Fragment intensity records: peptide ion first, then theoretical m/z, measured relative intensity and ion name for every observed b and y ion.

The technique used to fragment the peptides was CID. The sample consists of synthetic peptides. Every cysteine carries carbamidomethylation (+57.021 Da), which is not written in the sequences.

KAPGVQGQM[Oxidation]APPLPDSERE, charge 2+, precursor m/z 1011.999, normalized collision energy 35
453.282 / 0.02 "b5"; 520.236 / 0.25 "y4"; 721.833 / 0.05 "y13++"; 732.316 / 0.58 "y6"; 766.421 / 0.02 "b8"; 785.862 / 0.11 "y14++"; 845.400 / 0.02 "y7"; 863.907 / 0.02 "y16++"; 912.433 / 1.00 "y17++"; 913.456 / 0.61 "b9"
938.473 / 0.09 "b18++"; 942.453 / 0.08 "y8"; 947.952 / 0.36 "y18++"; 984.493 / 0.17 "b10"; 1039.505 / 0.80 "y9"; 1110.543 / 0.14 "y10"; 1257.578 / 0.05 "y11"; 1291.683 / 0.19 "b13"; 1442.658 / 0.12 "y13"; 1503.762 / 0.11 "b15"
1570.717 / 0.05 "y14"; 1719.837 / 0.02 "b17"

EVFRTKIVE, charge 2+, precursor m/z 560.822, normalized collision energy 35
229.118 / 0.16 "b2"; 244.658 / 0.02 "y4++"; 247.129 / 0.62 "y2"; 266.648 / 0.02 "b4++"; 360.213 / 0.09 "y3"; 373.232 / 0.09 "y6++"; 376.187 / 0.02 "b3"; 381.219 / 0.04 "b6++"; 437.761 / 0.41 "b7++"; 446.766 / 0.11 "y7++"
487.295 / 0.64 "b8++"; 488.308 / 0.21 "y4"; 496.300 / 0.43 "y8++"; 532.288 / 0.36 "b4"; 589.356 / 0.11 "y5"; 633.336 / 0.09 "b5"; 745.457 / 0.52 "y6"; 761.430 / 0.54 "b6"; 874.515 / 1.00 "b7"; 892.525 / 0.30 "y7"
973.583 / 0.16 "b8"; 991.594 / 0.09 "y8"

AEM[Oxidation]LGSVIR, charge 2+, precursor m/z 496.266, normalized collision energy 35
175.119 / 0.07 "y1"; 201.087 / 0.11 "b2"; 288.203 / 0.13 "y2"; 322.708 / 0.02 "y6++"; 348.122 / 0.34 "b3"; 387.271 / 0.15 "y3"; 396.226 / 0.89 "y7++"; 461.206 / 0.45 "b4"; 474.303 / 0.35 "y4"; 518.228 / 0.09 "b5"
531.325 / 1.00 "y5"; 605.260 / 0.06 "b6"; 644.409 / 0.59 "y6"; 704.328 / 0.05 "b7"; 791.444 / 0.43 "y7"; 817.412 / 0.09 "b8"

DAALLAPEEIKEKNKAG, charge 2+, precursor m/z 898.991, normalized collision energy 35
258.108 / 0.04 "b3"; 371.193 / 0.12 "b4"; 389.214 / 0.02 "y4"; 484.277 / 0.11 "b5"; 517.309 / 0.05 "y5"; 555.314 / 0.13 "b6"; 621.838 / 0.10 "y11++"; 640.840 / 0.02 "b12++"; 646.352 / 0.05 "y6"; 657.357 / 0.09 "y12++"
713.899 / 0.11 "y13++"; 761.909 / 0.05 "b14++"; 770.441 / 0.11 "y14++"; 774.447 / 0.08 "y7"; 805.959 / 0.05 "y15++"; 825.957 / 0.41 "b15++"; 841.478 / 0.24 "y16++"; 861.475 / 0.29 "b16++"; 887.531 / 0.04 "y8"; 910.452 / 0.02 "b9"
1016.573 / 0.05 "y9"; 1023.536 / 0.04 "b10"; 1145.616 / 0.02 "y10"; 1151.631 / 0.02 "b11"; 1242.669 / 1.00 "y11"; 1280.673 / 0.09 "b12"; 1313.706 / 0.39 "y12"; 1408.768 / 0.09 "b13"; 1426.790 / 0.11 "y13"; 1522.811 / 0.02 "b14"

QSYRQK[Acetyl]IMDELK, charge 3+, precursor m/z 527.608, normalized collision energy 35
216.098 / 0.02 "b2"; 260.197 / 0.38 "y2"; 318.157 / 0.07 "y5++"; 374.699 / 0.08 "y6++"; 389.239 / 0.09 "y3"; 417.217 / 0.06 "b6++"; 459.752 / 0.06 "y7++"; 473.759 / 0.10 "b7++"; 504.266 / 0.20 "y4"; 535.262 / 0.01 "b4"
596.793 / 0.05 "b9++"; 601.832 / 0.11 "y9++"; 635.307 / 1.00 "y5"; 661.314 / 0.23 "b10++"; 663.321 / 0.33 "b5"; 683.363 / 0.25 "y10++"; 717.856 / 0.06 "b11++"; 726.879 / 0.09 "y11++"; 748.391 / 0.59 "y6"; 918.496 / 0.04 "y7"
946.510 / 0.01 "b7"

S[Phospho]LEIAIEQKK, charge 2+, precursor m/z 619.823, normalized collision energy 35
275.208 / 0.15 "y2"; 281.090 / 0.20 "b2"; 323.200 / 0.01 "y5++"; 358.719 / 0.03 "y6++"; 403.266 / 0.26 "y3"; 410.132 / 0.55 "b3"; 415.261 / 0.12 "y7++"; 479.782 / 0.68 "y8++"; 523.216 / 0.16 "b4"; 532.309 / 0.67 "y4"
536.324 / 0.79 "y9++"; 546.770 / 0.06 "b9++"; 594.253 / 0.26 "b5"; 645.393 / 0.40 "y5"; 707.338 / 0.07 "b6"; 716.430 / 1.00 "y6"; 829.514 / 0.90 "y7"; 836.380 / 0.05 "b7"; 958.557 / 0.10 "y8"; 964.439 / 0.01 "b8"
1092.534 / 0.05 "b9"

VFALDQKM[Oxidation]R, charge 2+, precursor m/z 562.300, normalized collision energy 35
175.119 / 0.03 "y1"; 247.144 / 0.35 "b2"; 318.181 / 0.44 "b3"; 347.171 / 0.01 "y5++"; 401.727 / 0.01 "b7++"; 403.713 / 0.27 "y6++"; 431.265 / 0.30 "b4"; 439.232 / 0.12 "y7++"; 450.249 / 0.01 "y3"; 475.244 / 0.01 "b8++"
512.766 / 0.23 "y8++"; 546.292 / 0.29 "b5"; 578.308 / 0.06 "y4"; 693.335 / 1.00 "y5"; 806.419 / 0.32 "y6"; 877.456 / 0.67 "y7"; 949.481 / 0.03 "b8"; 1024.524 / 0.02 "y8"

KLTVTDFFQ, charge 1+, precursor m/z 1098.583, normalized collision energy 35
442.302 / 0.25 "b4"; 543.350 / 0.25 "b5"; 657.288 / 0.12 "y5"; 658.377 / 1.00 "b6"; 756.356 / 0.06 "y6"; 805.445 / 0.88 "b7"; 857.404 / 0.12 "y7"; 952.514 / 0.88 "b8"; 970.488 / 0.12 "y8"

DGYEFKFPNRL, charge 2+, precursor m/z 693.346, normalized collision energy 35
336.119 / 0.09 "b3"; 387.735 / 0.03 "y6++"; 402.246 / 0.03 "y3"; 461.269 / 0.06 "y7++"; 465.162 / 0.11 "b4"; 499.299 / 0.80 "y4"; 525.790 / 0.07 "y8++"; 549.748 / 0.02 "b9++"; 607.322 / 0.06 "y9++"; 612.230 / 0.12 "b5"
627.799 / 0.10 "b10++"; 635.833 / 1.00 "y10++"; 646.367 / 0.78 "y5"; 740.325 / 0.04 "b6"; 774.462 / 0.28 "y6"; 887.393 / 0.21 "b7"; 921.531 / 0.29 "y7"; 1050.573 / 0.05 "y8"; 1098.489 / 0.01 "b9"